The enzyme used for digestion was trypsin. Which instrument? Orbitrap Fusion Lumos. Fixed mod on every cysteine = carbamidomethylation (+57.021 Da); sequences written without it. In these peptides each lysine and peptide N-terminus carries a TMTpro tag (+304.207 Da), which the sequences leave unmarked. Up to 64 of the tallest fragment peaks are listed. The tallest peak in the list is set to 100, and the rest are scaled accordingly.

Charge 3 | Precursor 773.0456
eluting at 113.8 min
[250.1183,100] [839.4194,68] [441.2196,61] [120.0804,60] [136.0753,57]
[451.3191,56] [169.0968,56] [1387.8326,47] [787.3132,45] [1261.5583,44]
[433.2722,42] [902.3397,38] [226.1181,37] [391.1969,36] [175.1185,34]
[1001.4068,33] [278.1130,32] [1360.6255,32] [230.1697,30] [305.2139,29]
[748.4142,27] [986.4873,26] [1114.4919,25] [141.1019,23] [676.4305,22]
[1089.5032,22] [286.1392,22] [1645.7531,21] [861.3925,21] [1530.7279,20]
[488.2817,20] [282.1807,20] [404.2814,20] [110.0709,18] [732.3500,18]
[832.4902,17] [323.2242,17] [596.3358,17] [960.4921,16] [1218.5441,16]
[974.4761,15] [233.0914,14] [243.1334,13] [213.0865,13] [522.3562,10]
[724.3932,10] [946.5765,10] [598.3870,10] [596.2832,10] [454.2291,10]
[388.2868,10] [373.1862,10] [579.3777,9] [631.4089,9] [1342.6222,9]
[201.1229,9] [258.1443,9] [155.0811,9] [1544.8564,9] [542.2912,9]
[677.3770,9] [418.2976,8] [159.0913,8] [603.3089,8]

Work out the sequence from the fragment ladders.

At charge 3+, a precursor m/z of 773.0456 gives a neutral mass of 2316.115 Da.

Reading the y ions from the C-terminus, with water plus a proton (19.018) as the start:
y1 175.1185: +156.1007 = R
y? 488.2817: +313.1632 = a gap, left open
y? 603.3089: +115.0272 = D
y? 732.3500: +129.0411 = E
y? 861.3925: +129.0425 = E
y? 974.4761: +113.0836 = L/I
y? 1089.5032: +115.0271 = D
y? 1218.5441: +129.0409 = E
From the end of the y ladder to the whole peptide (MH+): 1098.58 = a gap, left open

From the N-terminus, the b series, with one proton (1.007) as its origin:
b1 433.2722: +432.2649 = Q with the terminal +304.21
b2 596.3358: +163.0636 = Y
b3 724.3932: +128.0574 = Q
b4 839.4194: +115.0262 = D
b5 986.4873: +147.0679 = F

Joining the ladders at b 986.4873 and y 1218.5441: 113.10 = L/I

These singly charged ions give only part of the sequence: QYQDFLEDLEED(313.1632 Da)R. L is written for L/I.

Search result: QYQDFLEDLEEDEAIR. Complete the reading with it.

313.1632 Da is EAI, whose residues add up to 313.164.
The whole peptide comes to 2316.108 Da, against 2316.115 measured.

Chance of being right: 0.99
Ions assigned:
175.1185,y1
488.2817,y4
603.3089,y5
732.3500,y6
861.3925,y7
974.4761,y8
1089.5032,y9
1218.5441,y10
433.2722,b1
596.3358,b2
724.3932,b3
839.4194,b4
986.4873,b5
120.0804,F immonium
136.0753,Y immonium
305.2139,cleaved tag
Another precursor seems to contribute: GEVSAPDLEVSLPGVEVDIQAPGAK (4+), giving y1 451.3191, y2 522.3562, y3 579.3777, y4 676.4305, b4 677.3770, b5 748.4142, b7 960.4921